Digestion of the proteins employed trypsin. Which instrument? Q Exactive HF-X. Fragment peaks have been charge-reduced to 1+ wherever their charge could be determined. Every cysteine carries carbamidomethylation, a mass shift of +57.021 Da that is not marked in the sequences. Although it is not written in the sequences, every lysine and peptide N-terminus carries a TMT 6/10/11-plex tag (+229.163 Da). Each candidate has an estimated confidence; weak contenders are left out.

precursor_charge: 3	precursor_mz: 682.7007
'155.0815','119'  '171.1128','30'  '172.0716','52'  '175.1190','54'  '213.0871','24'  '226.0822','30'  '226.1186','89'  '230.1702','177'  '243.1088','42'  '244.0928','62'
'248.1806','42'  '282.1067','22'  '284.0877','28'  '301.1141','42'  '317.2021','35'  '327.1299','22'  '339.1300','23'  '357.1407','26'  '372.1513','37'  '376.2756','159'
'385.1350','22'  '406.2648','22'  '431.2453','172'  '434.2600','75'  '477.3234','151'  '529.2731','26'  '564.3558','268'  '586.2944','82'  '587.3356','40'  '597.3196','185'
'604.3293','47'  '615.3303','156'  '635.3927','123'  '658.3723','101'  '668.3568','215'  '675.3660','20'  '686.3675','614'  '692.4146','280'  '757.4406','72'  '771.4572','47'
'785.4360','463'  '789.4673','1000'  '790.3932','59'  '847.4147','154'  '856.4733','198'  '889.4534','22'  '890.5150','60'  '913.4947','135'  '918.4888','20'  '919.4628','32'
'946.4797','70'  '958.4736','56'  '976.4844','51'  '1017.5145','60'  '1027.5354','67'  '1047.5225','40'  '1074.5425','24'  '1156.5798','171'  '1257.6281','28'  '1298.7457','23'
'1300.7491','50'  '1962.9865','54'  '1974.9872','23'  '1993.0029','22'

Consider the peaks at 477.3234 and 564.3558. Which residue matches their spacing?
For a gap of 87.0324, the match is serine (S), with residue mass 87.0320.

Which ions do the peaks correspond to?
internal PG 155.0815; internal AV 171.1128; internal GN 172.0716; internal NE-H2O 226.0822; internal PGA 226.1186; cleaved tag 230.1702; internal AGN 243.1088; internal NE 244.0928; internal GNE 301.1141; b1 317.2021; internal AGNE 372.1513; y1 376.2756; b2 431.2453; y2 477.3234; y3 564.3558; a4 587.3356; b4-H2O 597.3196; b4 615.3303; y4 635.3927; a5 658.3723; b5-H2O 668.3568; b5 686.3675; y5 692.4146; a6 757.4406; y6-H2O 771.4572; b6 785.4360; y6 789.4673; b7 856.4733; y7 890.5150; b8 913.4947; b9 1027.5354; b10 1156.5798; b11 1257.6281

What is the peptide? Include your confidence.
SNPSAVAGNETPGASTK
Probability: 0.99
Competing matches: none

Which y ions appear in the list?
y1, y2, y3, y4, y5, y6 and y7.